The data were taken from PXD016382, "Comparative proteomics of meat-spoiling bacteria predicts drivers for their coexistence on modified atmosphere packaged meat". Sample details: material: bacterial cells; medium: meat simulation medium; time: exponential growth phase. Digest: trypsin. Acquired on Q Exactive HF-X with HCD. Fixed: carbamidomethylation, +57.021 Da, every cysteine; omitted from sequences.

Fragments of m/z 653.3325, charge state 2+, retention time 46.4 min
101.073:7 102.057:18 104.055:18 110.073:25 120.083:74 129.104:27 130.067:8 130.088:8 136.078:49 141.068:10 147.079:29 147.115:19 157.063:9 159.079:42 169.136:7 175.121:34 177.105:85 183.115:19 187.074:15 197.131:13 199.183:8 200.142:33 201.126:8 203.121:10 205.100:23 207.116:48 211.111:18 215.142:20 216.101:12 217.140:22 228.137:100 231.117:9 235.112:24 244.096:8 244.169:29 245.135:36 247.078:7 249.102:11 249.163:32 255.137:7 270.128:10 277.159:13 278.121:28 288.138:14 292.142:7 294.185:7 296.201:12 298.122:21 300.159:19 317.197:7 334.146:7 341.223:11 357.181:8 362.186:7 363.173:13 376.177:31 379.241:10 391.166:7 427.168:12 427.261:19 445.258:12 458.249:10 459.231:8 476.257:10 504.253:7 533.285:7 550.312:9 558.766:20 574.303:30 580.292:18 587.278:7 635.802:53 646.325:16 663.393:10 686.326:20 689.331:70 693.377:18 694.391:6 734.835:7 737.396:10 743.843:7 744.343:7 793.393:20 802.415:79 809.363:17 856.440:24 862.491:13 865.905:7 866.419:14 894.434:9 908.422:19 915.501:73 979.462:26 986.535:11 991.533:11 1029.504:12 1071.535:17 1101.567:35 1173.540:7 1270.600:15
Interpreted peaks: {"y1 +R": 175.121, "y3 +AA": 317.197, "y4 +Q": 445.258, "y5 +E": 574.303, "y6 +D": 689.331, "y7 +L": 802.415, "y8 +L": 915.501, "y9 +A": 986.535, "y10 +N[Deamidated]": 1101.567, "b2 +GF": 205.100, "b4 +N[Deamidated]A": 391.166, "b5 +L": 504.253, "a2": 177.105, "a4": 363.173, "a5": 476.257, "int(N[Deamidated]AL)": 300.159, "int(FN[Deamidated]A)": 334.146, "imm Q": 101.073, "imm E": 102.057, "imm F": 120.083}
Ranking:
* GFN[Deamidated]ALLDEQAAR, probability 0.99
Molecular formula: C56H88N16O20
Precursor error: +11.0 ppm
Share of listed intensity explained: 31%
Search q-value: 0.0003
Protein match: Enoyl-[acyl-carrier-protein] reductase [NADH] (fabI, A0AAW9JY40)
Position in protein: 200-211
Organism: Carnobacterium maltaromaticum
Observed mass: 1304.650 Da